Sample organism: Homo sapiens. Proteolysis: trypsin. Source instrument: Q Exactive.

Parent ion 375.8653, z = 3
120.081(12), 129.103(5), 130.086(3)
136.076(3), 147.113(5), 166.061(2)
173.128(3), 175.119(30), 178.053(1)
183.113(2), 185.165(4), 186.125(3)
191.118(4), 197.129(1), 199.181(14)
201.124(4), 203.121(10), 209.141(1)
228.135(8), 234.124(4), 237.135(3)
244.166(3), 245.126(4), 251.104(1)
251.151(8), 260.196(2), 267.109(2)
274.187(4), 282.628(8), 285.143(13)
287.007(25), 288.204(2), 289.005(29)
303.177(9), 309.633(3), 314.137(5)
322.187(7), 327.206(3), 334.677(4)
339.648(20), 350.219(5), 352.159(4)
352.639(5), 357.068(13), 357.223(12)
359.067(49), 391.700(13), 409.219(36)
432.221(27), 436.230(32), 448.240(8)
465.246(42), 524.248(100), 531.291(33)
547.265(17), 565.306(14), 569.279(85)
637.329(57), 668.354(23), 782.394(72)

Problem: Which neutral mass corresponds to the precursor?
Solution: 1124.574 Da [(m/z − 1.00728) × 3].

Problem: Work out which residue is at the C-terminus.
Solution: R, arginine.

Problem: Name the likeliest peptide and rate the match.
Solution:
* MVINVHEAGR: near certain

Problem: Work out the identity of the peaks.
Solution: 175.12 y1 | 203.12 a2 | 285.14 y5²⁺ | 303.18 y3 | 327.21 VIN internal | 334.68 y6²⁺ | 391.70 y7²⁺ | 432.22 y4 | 448.24 y8²⁺ | 569.28 y5 | 668.35 y6 | 782.39 y7

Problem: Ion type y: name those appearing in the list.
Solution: y1, y3, y4, y5, y6, y7 and y8.

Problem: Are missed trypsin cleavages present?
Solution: None present.

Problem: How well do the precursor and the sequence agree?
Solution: Using the theoretical m/z of 375.8660, one obtains an error of -1.8 ppm.

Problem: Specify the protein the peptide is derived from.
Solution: Hepatocyte growth factor receptor (MET, P08581), residues 775 to 784.